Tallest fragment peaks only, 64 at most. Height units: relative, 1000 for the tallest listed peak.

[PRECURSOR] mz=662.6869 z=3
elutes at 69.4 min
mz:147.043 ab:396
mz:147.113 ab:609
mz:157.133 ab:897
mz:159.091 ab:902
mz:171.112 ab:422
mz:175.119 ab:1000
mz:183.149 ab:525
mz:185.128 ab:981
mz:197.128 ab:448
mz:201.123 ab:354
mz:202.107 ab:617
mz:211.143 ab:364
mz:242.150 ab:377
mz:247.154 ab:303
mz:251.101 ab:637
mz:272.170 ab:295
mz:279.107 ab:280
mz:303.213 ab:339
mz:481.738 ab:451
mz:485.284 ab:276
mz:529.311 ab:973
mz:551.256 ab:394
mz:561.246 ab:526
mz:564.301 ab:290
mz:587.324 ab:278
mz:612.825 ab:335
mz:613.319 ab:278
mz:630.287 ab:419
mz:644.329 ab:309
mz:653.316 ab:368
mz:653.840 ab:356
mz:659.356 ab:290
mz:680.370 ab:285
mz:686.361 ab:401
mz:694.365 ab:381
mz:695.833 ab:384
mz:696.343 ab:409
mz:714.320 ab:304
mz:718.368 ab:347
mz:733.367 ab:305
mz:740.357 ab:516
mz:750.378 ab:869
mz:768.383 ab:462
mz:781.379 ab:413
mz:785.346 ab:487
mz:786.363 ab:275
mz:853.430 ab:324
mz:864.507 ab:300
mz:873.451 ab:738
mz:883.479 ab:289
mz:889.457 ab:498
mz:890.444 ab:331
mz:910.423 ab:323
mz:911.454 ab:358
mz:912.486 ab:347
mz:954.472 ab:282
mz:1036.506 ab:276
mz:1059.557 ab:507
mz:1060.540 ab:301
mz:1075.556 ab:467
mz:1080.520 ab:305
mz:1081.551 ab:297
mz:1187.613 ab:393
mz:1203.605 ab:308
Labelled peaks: a2 (157.133) | imm(W) (159.091) | y1 (175.119) | b2 (185.128) | y2 (303.213) | y4 (529.311) | y12²⁺ (694.365) | y7 (889.457) | y9 (1075.556) | y10 (1203.605)
Top candidate: LAEWVAIQSVSAW[Oxidation]PEKR
Match confidence: 35%
Runners-up: LAEW[Oxidation]VAIQSVSAWPEKR (20%)
Measured neutral mass: 1985.039 Da

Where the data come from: The sample analysed here came from Mus musculus. Recorded for this sample: strain: C57BL/6; material: jejunum enterocytes. The peptides result from digestion with trypsin. The fragmentation method was HCD.